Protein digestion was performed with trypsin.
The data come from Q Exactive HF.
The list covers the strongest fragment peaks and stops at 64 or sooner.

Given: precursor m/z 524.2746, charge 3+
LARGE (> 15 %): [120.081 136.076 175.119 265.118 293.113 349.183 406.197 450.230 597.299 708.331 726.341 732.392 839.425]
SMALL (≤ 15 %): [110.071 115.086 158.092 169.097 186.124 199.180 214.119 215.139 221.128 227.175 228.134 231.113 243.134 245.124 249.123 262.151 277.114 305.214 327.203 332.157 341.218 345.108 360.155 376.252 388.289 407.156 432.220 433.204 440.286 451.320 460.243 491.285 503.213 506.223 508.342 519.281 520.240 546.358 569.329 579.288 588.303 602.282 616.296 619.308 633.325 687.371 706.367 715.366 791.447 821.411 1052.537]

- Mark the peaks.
  120.081 = Imm-F, 136.076 = Imm-Y, 158.092 = y1-NH3+, 175.119 = y1+, 186.124 = internal-NV-CO, 199.180 = internal-LL-CO, 214.119 = internal-NV, 215.139 = internal-EL-CO, 221.128 = internal-FT-CO, 227.175 = internal-LL, 228.134 = internal-LN, 231.113 = internal-FT-H2O, 243.134 = internal-EL, 245.124 = y2-NH3+, 249.123 = internal-FT, 262.151 = y2+, 265.118 = a2+, 293.113 = b2+, 327.203 = internal-LNV, 332.157 = y3-NH3+, 341.218 = internal-LLN, 349.183 = y3+, 406.197 = b3+, 432.220 = y4-H2O+, 433.204 = y4-NH3+, 440.286 = internal-LLNV, 450.230 = y4+, 491.285 = a4+, 519.281 = b4+, 579.288 = y5-H2O+, 597.299 = y5+, 616.296 = b5-NH3+, 633.325 = b5+, 708.331 = y6-H2O+, 715.366 = b6-NH3+, 726.341 = y6+, 732.392 = b6+, 821.411 = y7-H2O+, 839.425 = y7+, 1052.537 = y9+

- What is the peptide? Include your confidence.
  1. YELLNVLEFTSSR (0.99)

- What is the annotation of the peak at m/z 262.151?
  m/z: 262.151 | Ion: y2+ | Description: the last 2 residues (SR), charge 1+

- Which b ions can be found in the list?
  b2, b3, b4, b5 and b6.